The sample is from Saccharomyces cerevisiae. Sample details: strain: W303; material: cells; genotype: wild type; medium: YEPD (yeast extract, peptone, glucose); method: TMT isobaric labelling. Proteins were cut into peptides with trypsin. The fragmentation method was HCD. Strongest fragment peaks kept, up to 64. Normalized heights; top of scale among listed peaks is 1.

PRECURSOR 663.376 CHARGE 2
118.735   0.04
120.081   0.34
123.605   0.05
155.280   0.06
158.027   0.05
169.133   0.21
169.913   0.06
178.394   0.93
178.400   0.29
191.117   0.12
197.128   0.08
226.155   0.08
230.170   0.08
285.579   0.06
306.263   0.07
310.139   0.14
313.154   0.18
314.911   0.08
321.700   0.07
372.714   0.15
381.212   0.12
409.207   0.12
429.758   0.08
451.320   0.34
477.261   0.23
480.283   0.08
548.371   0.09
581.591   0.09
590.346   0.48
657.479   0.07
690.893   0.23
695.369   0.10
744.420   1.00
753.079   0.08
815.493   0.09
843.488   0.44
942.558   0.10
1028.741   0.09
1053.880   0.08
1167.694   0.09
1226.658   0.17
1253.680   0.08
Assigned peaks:
- 120.081: immonium F
- 313.154: y2
- 477.261: b2
- 590.346: b3
- 744.420: b5
- 815.493: a6
- 843.488: b6
- 942.558: b7
Rank 1: [+304.2071]-GDIPGVVAFF, probability 0.99
Monoisotopic mass: 1324.7352 Da | Explained intensity: 39% | Cleavages seen: 6 of 9 | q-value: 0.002 | Protein: Ubiquitin-activating enzyme E1 1 (UBA1, P22515) | Position in protein: 357-366 | Termini: one end was not made by the enzyme | Residues whose order the peaks leave open: G1-D2, P4-G5